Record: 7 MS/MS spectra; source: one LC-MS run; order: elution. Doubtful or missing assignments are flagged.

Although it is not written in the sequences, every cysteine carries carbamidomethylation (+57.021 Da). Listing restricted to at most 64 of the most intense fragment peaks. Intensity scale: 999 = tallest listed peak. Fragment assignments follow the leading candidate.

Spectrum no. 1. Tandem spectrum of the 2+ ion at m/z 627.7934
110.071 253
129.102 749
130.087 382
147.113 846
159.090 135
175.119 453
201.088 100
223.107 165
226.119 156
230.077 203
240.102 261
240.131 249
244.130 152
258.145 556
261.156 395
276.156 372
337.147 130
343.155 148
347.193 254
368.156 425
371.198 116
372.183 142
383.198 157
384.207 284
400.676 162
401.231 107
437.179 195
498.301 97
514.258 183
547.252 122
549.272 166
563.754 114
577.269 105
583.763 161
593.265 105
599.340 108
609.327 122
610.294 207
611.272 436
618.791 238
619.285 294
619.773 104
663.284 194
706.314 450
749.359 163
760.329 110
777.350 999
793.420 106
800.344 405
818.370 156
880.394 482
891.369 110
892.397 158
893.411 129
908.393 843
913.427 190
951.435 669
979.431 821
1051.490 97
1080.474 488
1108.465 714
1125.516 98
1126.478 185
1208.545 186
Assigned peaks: [(147.11, "y1"), (276.16, "y2"), (347.19, "y3"), (549.27, "y5"), (577.27, "b4"), (706.31, "b5"), (777.35, "b6"), (908.39, "b7"), (979.43, "b8"), (1108.47, "b9"), (129.10, "y1-H2O"), (130.09, "y1-NH3"), (258.15, "y2-H2O"), (951.44, "y8-H2O"), (1080.47, "y9-H2O"), (760.33, "b6-NH3"), (891.37, "b7-NH3"), (749.36, "a6"), (880.39, "a7"), (618.79, "precursor-H2O^2+"), (619.29, "precursor-NH3^2+"), (201.09, "internal EA")]
First choice: REQYEAMAEK
Certainty: secure, 99%
Error: +1.0 ppm
Precursor neutral mass: 1253.572 Da
Termini: one end was not made by the enzyme
Order not fixed by the main ion series: R1-Y4

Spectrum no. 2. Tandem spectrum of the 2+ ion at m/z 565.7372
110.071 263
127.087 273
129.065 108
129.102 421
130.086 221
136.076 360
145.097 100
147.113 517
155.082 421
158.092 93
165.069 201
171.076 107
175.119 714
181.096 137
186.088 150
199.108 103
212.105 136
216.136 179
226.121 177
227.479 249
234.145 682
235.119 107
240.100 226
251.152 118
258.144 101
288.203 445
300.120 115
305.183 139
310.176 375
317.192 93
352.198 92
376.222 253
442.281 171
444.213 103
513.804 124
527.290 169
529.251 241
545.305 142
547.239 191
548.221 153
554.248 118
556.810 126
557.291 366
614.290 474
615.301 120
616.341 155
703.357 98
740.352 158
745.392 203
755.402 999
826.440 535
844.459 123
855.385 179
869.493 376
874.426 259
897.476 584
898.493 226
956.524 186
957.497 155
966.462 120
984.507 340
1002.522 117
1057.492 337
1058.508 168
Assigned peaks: [(147.11, "y1"), (310.18, "y2"), (554.25, "y4"), (740.35, "y6"), (855.39, "y7"), (129.10, "y1-H2O"), (130.09, "y1-NH3"), (212.11, "b2-CH4SO"), (136.08, "immonium Y")]
First choice: M(ox)QDSVEDYK
Certainty: favoured, 80%
Precursor neutral mass: 1129.460 Da

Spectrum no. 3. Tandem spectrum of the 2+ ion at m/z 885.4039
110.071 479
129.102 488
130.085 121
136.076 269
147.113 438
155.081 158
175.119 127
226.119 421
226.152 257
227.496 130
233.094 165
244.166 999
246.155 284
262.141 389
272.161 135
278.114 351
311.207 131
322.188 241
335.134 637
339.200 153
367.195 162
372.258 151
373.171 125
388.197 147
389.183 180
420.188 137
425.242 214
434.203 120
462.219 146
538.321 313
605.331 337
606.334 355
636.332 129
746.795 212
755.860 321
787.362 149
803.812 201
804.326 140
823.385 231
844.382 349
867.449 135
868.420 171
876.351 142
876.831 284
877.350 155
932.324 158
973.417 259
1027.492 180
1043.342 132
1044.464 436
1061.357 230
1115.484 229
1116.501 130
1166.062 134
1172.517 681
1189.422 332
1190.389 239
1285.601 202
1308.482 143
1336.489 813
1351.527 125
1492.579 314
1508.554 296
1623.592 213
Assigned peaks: [(175.12, "y1"), (246.16, "y2"), (787.36, "y7"), (844.38, "y8"), (973.42, "y9"), (1044.46, "y10"), (1115.48, "y11"), (1172.52, "y12"), (1285.60, "y13"), (755.86, "y16^2+")]
First choice: EEPGALGAAEGPAEEDAR as its M+1 isotope
Certainty: secure, 99%
Precursor neutral mass: 1768.793 Da (M+1 peak)
Order not fixed by the main ion series: P3-A5, P12-D16

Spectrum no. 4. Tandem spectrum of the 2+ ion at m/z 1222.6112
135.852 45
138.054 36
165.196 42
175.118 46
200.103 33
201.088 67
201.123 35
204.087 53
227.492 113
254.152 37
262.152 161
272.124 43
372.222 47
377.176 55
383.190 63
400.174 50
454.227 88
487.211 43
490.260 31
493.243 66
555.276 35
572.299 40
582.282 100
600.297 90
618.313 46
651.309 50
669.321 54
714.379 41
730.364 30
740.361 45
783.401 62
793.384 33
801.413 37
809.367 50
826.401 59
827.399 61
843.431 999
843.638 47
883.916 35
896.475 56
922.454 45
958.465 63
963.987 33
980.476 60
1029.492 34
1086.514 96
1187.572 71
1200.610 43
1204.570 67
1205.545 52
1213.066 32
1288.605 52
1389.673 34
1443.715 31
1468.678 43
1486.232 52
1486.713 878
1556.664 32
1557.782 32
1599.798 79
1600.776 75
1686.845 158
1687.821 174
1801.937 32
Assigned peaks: [(175.12, "y1"), (262.15, "y2"), (377.18, "y3"), (490.26, "y4"), (618.31, "y5"), (958.47, "y9"), (1029.49, "y10"), (1086.51, "y11"), (1187.57, "y12"), (1288.61, "y13"), (1389.67, "y14"), (1486.71, "y15"), (1686.85, "y17"), (201.09, "b2"), (272.12, "b3"), (487.21, "b5"), (600.30, "b6"), (843.43, "b8"), (1599.80, "b16"), (1468.68, "y15-H2O"), (582.28, "b6-H2O"), (826.40, "b8-NH3"), (572.30, "a6"), (200.10, "internal AQ"), (201.12, "internal SL"), (827.40, "b8-NH3 isotope")]
First choice: AEAQSLRSLPTTTGADPGAQLDSR as its M+2 isotope
Certainty: probable, 90%
Lower-ranked matches: AEAQ(deam)SLRSLPTTTGADPGAQLDSR as its M+1 isotope (outside chance, 10%)
Precursor neutral mass: 2443.208 Da (M+2 peak)
Order not fixed by the main ion series: A1-E2, Q4-S5, P17-A19

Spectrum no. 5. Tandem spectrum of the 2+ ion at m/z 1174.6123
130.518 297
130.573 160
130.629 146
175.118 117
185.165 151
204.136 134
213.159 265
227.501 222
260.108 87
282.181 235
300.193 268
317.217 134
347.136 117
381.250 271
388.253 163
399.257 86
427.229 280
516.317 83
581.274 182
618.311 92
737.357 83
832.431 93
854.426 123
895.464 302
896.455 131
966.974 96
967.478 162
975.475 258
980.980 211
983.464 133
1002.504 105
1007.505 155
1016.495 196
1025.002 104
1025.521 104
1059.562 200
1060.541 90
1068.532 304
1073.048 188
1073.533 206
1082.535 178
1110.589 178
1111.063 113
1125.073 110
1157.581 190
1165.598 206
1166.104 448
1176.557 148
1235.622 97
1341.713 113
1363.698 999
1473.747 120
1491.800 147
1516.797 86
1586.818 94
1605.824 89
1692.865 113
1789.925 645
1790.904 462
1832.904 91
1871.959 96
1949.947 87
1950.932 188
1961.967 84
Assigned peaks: [(204.14, "y2"), (317.22, "y3"), (388.25, "y4"), (516.32, "y5"), (832.43, "y9"), (983.46, "y10"), (1082.54, "y11"), (1363.70, "y14"), (1491.80, "y15"), (1605.82, "y16"), (1692.87, "y17"), (1789.93, "y18"), (895.46, "y18^2+"), (1949.95, "y19"), (975.48, "y19^2+"), (1025.00, "y20^2+"), (1068.53, "y21^2+"), (1125.07, "y22^2+"), (213.16, "b2"), (300.19, "b3"), (399.26, "b4"), (1516.80, "b14"), (1832.90, "b18"), (980.98, "b19^2+"), (1016.50, "b20^2+"), (1073.05, "b21^2+"), (966.97, "y19-NH3^2+"), (282.18, "b3-H2O"), (381.25, "b4-H2O"), (1007.51, "b20-H2O^2+"), (185.17, "a2"), (1165.60, "precursor-H2O^2+"), (1166.10, "precursor-NH3^2+"), (260.11, "internal VC"), (347.14, "internal SVC"), (427.23, "internal PSNK"), (967.48, "y19-NH3^2+ isotope")]
First choice: VLSVCPSNKPAIVEAGGMQALGK + a sodium ion in place of a proton (+21.982 Da) (site open)
Certainty: probable, 90%
Precursor neutral mass: 2347.210 Da

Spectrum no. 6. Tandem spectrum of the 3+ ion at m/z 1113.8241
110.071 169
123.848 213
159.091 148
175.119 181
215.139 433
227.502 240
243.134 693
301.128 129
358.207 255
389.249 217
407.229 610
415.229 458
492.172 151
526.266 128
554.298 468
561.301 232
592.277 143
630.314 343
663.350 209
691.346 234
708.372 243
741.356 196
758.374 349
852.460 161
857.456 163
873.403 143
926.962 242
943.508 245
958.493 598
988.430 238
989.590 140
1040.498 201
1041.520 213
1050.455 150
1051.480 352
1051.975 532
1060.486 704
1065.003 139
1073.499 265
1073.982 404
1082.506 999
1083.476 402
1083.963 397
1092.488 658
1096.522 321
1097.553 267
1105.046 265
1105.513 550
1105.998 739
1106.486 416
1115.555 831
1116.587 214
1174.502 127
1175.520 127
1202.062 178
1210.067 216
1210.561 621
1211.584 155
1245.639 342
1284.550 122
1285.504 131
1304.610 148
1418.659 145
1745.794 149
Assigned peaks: [(358.21, "y4"), (415.23, "y5"), (630.31, "y7"), (758.37, "y8"), (857.46, "y9"), (958.49, "y10"), (1245.64, "y13"), (1210.07, "y23^2+"), (243.13, "b2"), (526.27, "y6-NH3"), (741.36, "y8-NH3"), (1097.55, "y12-NH3"), (215.14, "a2"), (159.09, "immonium W")]
First choice: IEFDN(deam)DADPSSESKEDQWMGVTVQSQGPGGK
Certainty: uncertain, 45%
Lower-ranked matches: IEFDNDADPSSESKEDQ(deam)WMGVTVQSQGPGGK (outside chance, 20%); IEFDNDADPSSESKEDQWMGVTVQSQGPGGK as its M+1 isotope (outside chance, 15%)
Precursor neutral mass: 3338.450 Da

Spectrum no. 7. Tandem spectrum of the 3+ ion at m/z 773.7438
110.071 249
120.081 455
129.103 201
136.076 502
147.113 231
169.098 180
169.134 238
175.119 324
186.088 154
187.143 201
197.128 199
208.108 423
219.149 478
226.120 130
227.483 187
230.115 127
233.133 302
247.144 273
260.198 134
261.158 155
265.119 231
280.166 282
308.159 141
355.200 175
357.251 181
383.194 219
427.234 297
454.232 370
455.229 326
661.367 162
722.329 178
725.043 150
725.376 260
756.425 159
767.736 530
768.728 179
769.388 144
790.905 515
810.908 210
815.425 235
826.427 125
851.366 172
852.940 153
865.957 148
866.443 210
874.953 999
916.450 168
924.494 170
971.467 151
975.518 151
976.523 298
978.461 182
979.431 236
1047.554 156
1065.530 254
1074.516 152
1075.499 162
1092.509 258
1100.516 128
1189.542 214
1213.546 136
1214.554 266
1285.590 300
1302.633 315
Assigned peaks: [(147.11, "y1"), (260.20, "y2"), (357.25, "y3"), (790.91, "y14^2+"), (826.43, "y15^2+"), (874.95, "y16^2+"), (924.49, "y17^2+"), (1047.55, "y19^2+"), (226.12, "b2"), (129.10, "y1-H2O"), (865.96, "y16-H2O^2+"), (866.44, "y16-NH3^2+"), (208.11, "b2-H2O"), (308.16, "b3-NH3"), (455.23, "b4-NH3"), (916.45, "b17-H2O^2+"), (767.74, "precursor-H2O^3+"), (110.07, "immonium H"), (120.08, "immonium F")]
First choice: QPVFVPAPGQVQETHPVLPLK, carrying a calcium ion in place of two protons (+37.947 Da) at an undetermined site
Certainty: uncertain, 40%
Precursor neutral mass: 2318.210 Da

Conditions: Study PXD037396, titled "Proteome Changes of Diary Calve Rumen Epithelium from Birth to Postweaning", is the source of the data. The sample originates from Bos taurus. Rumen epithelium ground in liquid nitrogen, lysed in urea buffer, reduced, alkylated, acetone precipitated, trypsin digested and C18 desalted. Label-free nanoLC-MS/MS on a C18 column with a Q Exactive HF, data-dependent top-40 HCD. Sample conditions: strain: Holstein; material: rumen epithelium. Protease: trypsin. Acquisition: HCD on Q Exactive HF.